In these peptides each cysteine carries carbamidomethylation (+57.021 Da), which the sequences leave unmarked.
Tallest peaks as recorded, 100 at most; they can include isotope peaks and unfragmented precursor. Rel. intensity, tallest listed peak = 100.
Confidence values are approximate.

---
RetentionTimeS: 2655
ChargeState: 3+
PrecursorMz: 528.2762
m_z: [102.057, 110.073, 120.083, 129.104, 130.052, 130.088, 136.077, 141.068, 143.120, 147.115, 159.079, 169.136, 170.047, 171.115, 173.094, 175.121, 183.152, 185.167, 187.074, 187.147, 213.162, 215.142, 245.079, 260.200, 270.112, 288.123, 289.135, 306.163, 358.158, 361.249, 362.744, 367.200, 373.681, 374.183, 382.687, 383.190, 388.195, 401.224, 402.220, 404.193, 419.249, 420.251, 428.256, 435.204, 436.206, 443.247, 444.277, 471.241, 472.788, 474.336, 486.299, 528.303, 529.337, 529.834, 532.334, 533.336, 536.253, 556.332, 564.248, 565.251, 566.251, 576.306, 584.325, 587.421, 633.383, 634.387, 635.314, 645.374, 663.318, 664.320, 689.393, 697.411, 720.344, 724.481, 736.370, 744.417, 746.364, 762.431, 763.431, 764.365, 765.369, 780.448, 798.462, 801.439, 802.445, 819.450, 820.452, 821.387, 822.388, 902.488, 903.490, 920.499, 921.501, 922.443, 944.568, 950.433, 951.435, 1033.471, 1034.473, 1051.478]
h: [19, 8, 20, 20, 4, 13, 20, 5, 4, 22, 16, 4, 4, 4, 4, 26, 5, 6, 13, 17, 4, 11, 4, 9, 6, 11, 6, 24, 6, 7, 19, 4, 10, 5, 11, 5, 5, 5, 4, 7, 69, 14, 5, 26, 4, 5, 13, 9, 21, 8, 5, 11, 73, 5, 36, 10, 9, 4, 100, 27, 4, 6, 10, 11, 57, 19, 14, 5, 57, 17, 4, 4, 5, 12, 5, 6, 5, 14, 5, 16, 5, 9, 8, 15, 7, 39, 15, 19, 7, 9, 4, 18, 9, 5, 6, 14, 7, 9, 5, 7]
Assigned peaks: 175.121 y1 +R, 306.163 y2 +M, 419.249 y3 +L, 532.334 y4 +I, 633.383 y5 +T, 762.431 y6 +E, 819.450 y7 +G, 920.499 y8 +T, 435.204 b3 +RYD, 564.248 b4 +E, 663.318 b5 +V, 764.365 b6 +T, 382.687 b6^2+, 821.387 b7 +G, 950.433 b8 +E, 1051.478 b9 +T, 289.135 y2-NH3, 402.220 y3-NH3, 744.417 y6-H2O, 801.439 y7-H2O, 401.224 y7-H2O^2+, 902.488 y8-H2O, 373.681 b6-H2O^2+, 1033.471 b9-H2O, 536.253 a4, 736.370 a6, 922.443 a8, 141.068 int(TG-H2O), 159.079 int(TG), 187.074 int(GE), 187.147 int(TI-CO), 215.142 int(TI), 245.079 int(DE), 270.112 int(TGE-H2O), 288.123 int(TGE), 102.057 E immonium, 136.077 Y immonium, 374.183 b6-H2O^2+ isotope, 383.190 b6^2+ isotope, 420.251 y3 isotope, 436.206 b3 isotope, 533.336 y4 isotope, 565.251 b4 isotope, 566.251 b4 2nd isotope, 634.387 y5 isotope, 664.320 b5 isotope, 763.431 y6 isotope, 765.369 b6 isotope, 802.445 y7-H2O isotope, 820.452 y7 isotope, 822.388 b7 isotope, 903.490 y8-H2O isotope, 921.501 y8 isotope, 951.435 b8 isotope, 1034.473 b9-H2O isotope
Call: RYDEVTGETILMR
Posterior probability: 99%
Could also be: -
Modified residues: none
Formula: C67H111N19O23S
Matched intensity: 67%
Cleavages seen: 10 of 12
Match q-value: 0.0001
Protein: Aspartyl/glutamyl-tRNA(Asn/Gln) amidotransferase subunit B (gatB, A0AAW9JTS0)
Residues: 248-260
Species: Carnobacterium maltaromaticum
Observed mass: 1581.807 Da
Order not fixed by the main ion series: R1-D3

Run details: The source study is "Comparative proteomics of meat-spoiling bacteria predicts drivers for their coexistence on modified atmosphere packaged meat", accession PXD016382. Sample details: material: bacterial cells; medium: meat simulation medium; time: exponential growth phase. Enzyme: trypsin. The instrument in this experiment was Q Exactive HF-X; ions were fragmented by HCD.